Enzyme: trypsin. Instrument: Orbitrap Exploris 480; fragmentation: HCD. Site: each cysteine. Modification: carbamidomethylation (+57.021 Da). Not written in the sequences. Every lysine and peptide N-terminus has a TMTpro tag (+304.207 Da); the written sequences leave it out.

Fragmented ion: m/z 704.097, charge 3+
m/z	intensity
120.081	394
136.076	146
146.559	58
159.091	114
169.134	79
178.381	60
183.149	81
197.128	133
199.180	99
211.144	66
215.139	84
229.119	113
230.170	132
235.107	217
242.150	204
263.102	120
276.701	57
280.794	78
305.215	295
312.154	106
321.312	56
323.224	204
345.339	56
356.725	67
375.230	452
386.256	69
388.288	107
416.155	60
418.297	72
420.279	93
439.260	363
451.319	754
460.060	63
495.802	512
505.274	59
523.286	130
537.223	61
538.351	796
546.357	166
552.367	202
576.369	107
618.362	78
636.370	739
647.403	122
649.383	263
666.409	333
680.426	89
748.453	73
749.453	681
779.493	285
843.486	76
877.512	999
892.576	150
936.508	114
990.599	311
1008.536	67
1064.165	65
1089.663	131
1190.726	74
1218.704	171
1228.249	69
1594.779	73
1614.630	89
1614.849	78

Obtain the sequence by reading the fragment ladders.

Precursor m/z = 704.097, charge = 3+, neutral mass = 2109.269 Da.

y ladder as read from the C-terminus, with water plus a proton (19.018) as the base:
y1 451.319: +432.301 = K(+304.21)
y2 538.351: +87.032 = S
y3 666.409: +128.058 = Q
y4 779.493: +113.084 = L/I
y5 892.576: +113.083 = L/I
Step from the final y ion to the whole peptide (MH+): 1217.70 = a gap (residues unknown)

b series, N-terminal end first, starting from the mass of a proton (1.007):
b2 523.286: +522.279 = a gap consistent with A + M(+15.99), or M + S, after taking off the terminal +304.21
b3 636.370: +113.084 = L/I
b4 749.453: +113.083 = L/I
b5 877.512: +128.059 = Q
b6 990.599: +113.087 = L/I
b7 1089.663: +99.064 = V
b8 1218.704: +129.041 = E

From these steps alone: [gap 522.279]LLQLVELLQSK. Mass does not tell L from I, so L stands for either.

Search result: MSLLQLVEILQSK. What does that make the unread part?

The gap of 522.279 is (tmtpro)-MS, calculated 522.280.
Total: 2109.273 Da calculated, 2109.269 Da from the precursor.

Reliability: 99%
Interpreted peaks: b5 = 877.512 | y2 = 538.351 | y1 = 451.319 | b3 = 636.370 | b4 = 749.453 | y3 = 666.409 | b6 = 990.599 | tag ion = 305.215 | y4 = 779.493 | y3-NH3 = 649.383 | int(LQ) = 242.150 | b8 = 1218.704 | y5 = 892.576 | b7 = 1089.663 | b2 = 523.286 | int(VE) = 229.119 | b3-H2O = 618.362 | b2-H2O = 505.274